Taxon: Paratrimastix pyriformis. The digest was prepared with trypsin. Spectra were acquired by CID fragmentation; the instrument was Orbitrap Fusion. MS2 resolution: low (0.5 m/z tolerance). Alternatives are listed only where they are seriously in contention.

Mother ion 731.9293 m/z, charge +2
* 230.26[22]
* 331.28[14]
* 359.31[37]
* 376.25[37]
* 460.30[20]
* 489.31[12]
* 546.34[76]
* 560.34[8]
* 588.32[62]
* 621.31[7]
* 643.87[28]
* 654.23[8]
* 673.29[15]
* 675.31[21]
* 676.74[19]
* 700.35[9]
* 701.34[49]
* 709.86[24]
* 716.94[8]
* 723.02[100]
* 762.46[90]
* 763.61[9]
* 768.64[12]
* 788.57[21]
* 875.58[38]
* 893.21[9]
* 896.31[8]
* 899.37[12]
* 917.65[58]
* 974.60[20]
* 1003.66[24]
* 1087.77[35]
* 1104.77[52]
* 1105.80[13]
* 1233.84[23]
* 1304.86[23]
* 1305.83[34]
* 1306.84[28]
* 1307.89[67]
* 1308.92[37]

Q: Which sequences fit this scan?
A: [+229.1629]-ETQISEGLK[+229.1629] [0.99]

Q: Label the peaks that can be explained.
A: 376.25 y(1), 489.31 y(2), 546.34 y(3), 675.31 y(4), 762.46 y(5), 875.58 y(6), 1003.66 y(7), 1104.77 y(8), 359.31 b(1), 460.30 b(2), 588.32 b(3), 701.34 b(4), 788.57 b(5), 917.65 b(6), 974.60 b(7), 1087.77 b(8), 899.37 b(6)-H2O, 331.28 a(1), 560.34 a(3), 723.02 precursor-H2O++, 763.61 y(5) 13C, 1105.80 y(8) 13C

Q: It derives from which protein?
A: Vacuolar sorting protein 39/Transforming growth factor beta receptor-associated domain-containing protein (PAPYR_924, A0ABQ8UZT7), residues 361 to 369.

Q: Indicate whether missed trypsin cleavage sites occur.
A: The peptide contains none.

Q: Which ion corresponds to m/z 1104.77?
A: m/z 1104.77 corresponds to y(8), i.e. the last 8 residues (TQISEGLK), charge 1+.

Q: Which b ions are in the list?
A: b1, b2, b3, b4, b5, b6, b7 and b8.